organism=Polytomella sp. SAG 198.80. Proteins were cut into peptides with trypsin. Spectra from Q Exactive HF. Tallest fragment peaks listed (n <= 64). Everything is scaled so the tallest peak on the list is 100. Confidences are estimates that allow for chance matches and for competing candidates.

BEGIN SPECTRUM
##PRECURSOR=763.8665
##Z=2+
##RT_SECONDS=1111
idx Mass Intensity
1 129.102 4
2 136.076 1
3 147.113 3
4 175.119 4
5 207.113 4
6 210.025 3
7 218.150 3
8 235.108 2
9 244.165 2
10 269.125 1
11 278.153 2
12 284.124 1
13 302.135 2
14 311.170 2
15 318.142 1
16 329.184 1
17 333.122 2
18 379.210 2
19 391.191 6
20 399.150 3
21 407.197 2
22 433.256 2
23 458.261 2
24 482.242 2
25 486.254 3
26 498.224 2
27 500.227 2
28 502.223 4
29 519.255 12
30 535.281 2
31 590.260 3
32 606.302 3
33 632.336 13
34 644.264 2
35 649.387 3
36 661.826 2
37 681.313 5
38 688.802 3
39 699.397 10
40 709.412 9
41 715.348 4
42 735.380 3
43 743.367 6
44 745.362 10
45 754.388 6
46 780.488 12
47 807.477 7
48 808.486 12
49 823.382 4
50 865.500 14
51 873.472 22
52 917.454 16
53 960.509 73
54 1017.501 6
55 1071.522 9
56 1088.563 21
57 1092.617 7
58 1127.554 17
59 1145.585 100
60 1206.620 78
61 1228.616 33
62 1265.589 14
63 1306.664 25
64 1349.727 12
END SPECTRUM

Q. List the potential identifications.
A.
#1 SFM[+15.9949]GQSLQLQSER, 0.99

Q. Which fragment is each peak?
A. 175.119 [y(1)] | 391.191 [y(3)] | 519.255 [y(4)] | 632.336 [y(5)] | 873.472 [y(7)] | 960.509 [y(8)] | 1088.563 [y(9)] | 1145.585 [y(10)] | 235.108 [b(2)] | 502.223 [y(4)-NH3] | 743.367 [y(6)-NH3] | 1071.522 [y(9)-NH3] | 318.142 [b(3)-CH4SO] | 590.260 [b(6)-CH4SO] | 207.113 [a(2)] | 311.170 [internal QSL-H2O] | 329.184 [internal QSL] | 333.122 [internal M[+15.9949]GQ]

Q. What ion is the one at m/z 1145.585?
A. The signal at m/z 1145.585 corresponds to y(10), namely the last 10 residues (GQSLQLQSER), charge 1+.

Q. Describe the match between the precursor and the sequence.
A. -0.7 ppm, based on a calculated m/z of 763.8670.